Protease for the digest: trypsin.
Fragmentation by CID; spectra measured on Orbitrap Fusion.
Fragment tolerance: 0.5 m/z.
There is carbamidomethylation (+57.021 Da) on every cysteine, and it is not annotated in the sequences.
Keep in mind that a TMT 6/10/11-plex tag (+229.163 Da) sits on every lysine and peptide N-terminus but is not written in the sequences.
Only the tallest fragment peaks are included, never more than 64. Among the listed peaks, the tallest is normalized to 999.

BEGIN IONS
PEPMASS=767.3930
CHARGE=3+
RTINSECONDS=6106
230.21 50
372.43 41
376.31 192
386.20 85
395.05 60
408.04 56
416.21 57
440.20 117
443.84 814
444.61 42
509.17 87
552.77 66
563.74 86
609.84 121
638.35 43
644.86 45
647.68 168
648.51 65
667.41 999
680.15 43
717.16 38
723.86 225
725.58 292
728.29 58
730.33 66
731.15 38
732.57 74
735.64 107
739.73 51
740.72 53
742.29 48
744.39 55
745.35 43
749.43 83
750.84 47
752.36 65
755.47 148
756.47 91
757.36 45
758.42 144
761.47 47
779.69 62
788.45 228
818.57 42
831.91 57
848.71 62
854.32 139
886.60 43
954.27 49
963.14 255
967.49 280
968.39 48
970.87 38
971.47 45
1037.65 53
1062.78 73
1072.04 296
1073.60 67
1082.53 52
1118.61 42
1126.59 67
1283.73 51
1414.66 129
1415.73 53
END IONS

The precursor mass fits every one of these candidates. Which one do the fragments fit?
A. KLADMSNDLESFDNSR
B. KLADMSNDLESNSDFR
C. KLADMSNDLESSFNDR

Best fit: A

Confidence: near certain
Explained peaks: 376.31 is y3 +NSR | 638.35 is y5 +FD | 725.58 is y6 +S | 854.32 is y7 +E | 967.49 is y8 +L | 1082.53 is y9 +D | 1283.73 is y11 +SN | 1414.66 is y12 +M | 386.20 is b3++ +KLA | 886.60 is b4 +D | 443.84 is b4++ | 609.84 is b7++ +MSN | 667.41 is b8++ +D | 723.86 is b9++ +L | 788.45 is b10++ +E | 831.91 is b11++ +S | 963.14 is b13++ +FD | 968.39 is y8 M+1 | 1415.73 is y12 M+1